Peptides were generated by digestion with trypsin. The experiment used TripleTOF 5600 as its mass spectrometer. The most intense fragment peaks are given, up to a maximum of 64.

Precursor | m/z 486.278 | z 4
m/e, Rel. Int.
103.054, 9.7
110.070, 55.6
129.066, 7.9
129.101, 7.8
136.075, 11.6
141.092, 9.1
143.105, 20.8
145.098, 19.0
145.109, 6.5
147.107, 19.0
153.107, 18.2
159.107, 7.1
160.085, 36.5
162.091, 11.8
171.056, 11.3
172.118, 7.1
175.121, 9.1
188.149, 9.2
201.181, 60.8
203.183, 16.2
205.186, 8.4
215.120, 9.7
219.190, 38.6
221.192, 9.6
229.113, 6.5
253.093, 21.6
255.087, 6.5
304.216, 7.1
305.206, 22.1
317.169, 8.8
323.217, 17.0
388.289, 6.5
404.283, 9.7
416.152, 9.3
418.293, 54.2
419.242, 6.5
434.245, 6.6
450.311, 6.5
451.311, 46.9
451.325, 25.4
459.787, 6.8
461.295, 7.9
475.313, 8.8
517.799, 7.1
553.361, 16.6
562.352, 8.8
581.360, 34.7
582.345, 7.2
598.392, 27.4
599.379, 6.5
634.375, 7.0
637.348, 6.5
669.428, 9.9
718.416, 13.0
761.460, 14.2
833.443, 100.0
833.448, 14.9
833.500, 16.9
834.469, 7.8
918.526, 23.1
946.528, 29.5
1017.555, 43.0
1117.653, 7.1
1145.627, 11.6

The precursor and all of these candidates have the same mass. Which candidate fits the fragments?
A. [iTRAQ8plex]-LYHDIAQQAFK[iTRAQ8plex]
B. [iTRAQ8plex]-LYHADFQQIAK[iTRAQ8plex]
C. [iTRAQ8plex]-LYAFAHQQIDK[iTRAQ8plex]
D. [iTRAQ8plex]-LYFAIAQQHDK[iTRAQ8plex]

Answer: A
Matched fragment ions of the b and y series: 11 for A, 4 for B, 3 for C and 3 for D.

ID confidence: 99%
Annotation: 110.070 [imm H] | 136.075 [imm Y] | 418.293 [b1] | 451.325 [y1] | 553.361 [a2] | 581.360 [b2] | 598.392 [y2] | 637.348 [b8(2+)] | 669.428 [y3] | 718.416 [b3] | 833.448 [b4] | 946.528 [b5] | 1017.555 [b6] | 1145.627 [b7]